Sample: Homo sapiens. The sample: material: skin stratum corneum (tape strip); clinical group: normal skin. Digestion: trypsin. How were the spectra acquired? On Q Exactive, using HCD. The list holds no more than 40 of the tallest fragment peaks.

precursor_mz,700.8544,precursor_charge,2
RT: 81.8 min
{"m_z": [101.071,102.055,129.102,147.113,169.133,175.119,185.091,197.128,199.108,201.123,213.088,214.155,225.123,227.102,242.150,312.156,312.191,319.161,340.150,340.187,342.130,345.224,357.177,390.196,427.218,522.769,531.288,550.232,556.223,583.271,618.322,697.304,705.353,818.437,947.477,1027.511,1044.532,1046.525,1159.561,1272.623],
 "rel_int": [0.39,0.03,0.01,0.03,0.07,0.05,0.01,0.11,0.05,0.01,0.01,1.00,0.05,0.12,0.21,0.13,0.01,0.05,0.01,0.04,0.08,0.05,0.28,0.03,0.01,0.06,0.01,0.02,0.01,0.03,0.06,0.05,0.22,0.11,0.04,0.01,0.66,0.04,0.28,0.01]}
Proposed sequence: [+57.0215]-ALDPEISSGEGLR
Probability correct: 0.65
Precursor neutral mass: 1399.694 Da
Matched peaks:
a1: 101.071
imm E: 102.055
y1: 175.119
internal DP-CO: 185.091
internal PE-CO: 199.108
internal IS: 201.123
internal DP: 213.088
a2: 214.155
internal PE: 227.102
b2: 242.150
internal PEI: 340.187
internal DPE: 342.130
y3: 345.224
b3: 357.177
internal PEIS: 427.218
y10 2+: 522.769
y5: 531.288
b5: 583.271
y6: 618.322
y7: 705.353
y8: 818.437
y9: 947.477
y10-NH3: 1027.511
y10: 1044.532
y11: 1159.561